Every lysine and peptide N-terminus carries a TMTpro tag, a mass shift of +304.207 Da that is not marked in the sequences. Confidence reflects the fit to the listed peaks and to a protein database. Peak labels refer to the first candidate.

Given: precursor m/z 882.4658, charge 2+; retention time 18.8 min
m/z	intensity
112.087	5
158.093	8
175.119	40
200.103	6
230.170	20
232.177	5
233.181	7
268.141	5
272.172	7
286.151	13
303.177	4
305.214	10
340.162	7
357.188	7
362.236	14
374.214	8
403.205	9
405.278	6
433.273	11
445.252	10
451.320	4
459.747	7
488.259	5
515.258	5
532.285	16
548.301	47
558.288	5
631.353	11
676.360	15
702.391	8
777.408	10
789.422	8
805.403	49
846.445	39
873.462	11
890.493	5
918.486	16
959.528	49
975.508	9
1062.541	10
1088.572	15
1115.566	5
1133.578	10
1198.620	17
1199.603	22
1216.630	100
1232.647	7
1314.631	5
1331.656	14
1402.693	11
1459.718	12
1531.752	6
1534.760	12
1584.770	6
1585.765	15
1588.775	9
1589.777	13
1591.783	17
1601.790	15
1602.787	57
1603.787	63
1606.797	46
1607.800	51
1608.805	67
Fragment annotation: 1216.630 = y12; 805.403 = b5; 959.528 = y10; 548.301 = b3; 175.119 = y1; 846.445 = y9; 1199.603 = y12-17; 1198.620 = y12-18; 918.486 = b6; 532.285 = y5; 676.360 = b4; 1088.572 = y11; 362.236 = b1; 1331.656 = y13; 286.151 = y2-17; 631.353 = y6; 1402.693 = y14; 433.273 = b2; 873.462 = parent-18^2; 777.408 = a5; 1133.578 = b9; 1062.541 = b8; 305.214 = cleaved tag; 445.252 = y4; 975.508 = b7; 789.422 = y8; 374.214 = y3; 702.391 = y7; 158.093 = y1-17; 1232.647 = b10; 357.188 = y3-17; 405.278 = a2; 200.103 = int(AQ); 1314.631 = y13-17; 515.258 = y5-17; 1115.566 = b9-18; 890.493 = a6; 112.087 = immonium R-17; 303.177 = y2
Peptide: GADQEIGSAVSAAQR (confidence 99%)
Chemical formula: C66[13C]7H123N21[15N]2O27 | Calculated mass: 1762.9134 Da | Cleavages seen: 14 of 14 | From protein: Translation initiation factor eIF2B subunit delta (Eif2b4, Q61749) | Residues: 55-69 | Species: Mus musculus | Observed mass: 1762.917 Da | Order not shown by the fragments: none

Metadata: Sampled organism(s): Mus musculus. The study examines how protein solubility changes in mouse liver with age, profiling soluble and insoluble (insolubilome) protein fractions. Liver tissue fractions from mice of different ages were TMT 18-plex labelled, pooled and fractionated, so each run holds all conditions. Liver fractions run on short gels, in-gel trypsin digestion, TMT 18-plex labelling, pooled, basic pH reverse-phase offline fractionation, nano C18 acidic LC-MS/MS (90 min) in data-dependent HCD mode. Recorded for this sample: run type: fraction series; material: liver; fraction: 15. The protease used was trypsin. Mass spectrometer Orbitrap Exploris 480, fragmentation HCD.